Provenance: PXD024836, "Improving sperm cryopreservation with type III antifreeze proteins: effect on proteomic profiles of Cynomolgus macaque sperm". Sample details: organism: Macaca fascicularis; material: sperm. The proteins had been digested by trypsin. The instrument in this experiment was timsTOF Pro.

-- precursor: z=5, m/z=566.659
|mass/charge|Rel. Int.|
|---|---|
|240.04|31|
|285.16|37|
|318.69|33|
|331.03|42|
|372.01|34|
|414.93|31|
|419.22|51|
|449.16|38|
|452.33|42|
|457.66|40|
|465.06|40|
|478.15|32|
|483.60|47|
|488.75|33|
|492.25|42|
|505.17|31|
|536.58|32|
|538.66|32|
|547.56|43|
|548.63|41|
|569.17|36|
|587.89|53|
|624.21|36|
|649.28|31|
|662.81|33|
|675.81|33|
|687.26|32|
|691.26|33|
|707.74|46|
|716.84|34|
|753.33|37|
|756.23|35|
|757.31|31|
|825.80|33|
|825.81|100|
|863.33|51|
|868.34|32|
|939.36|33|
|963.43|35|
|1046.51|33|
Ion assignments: none
Best match: unassigned
Neutral mass: 2828.259 Da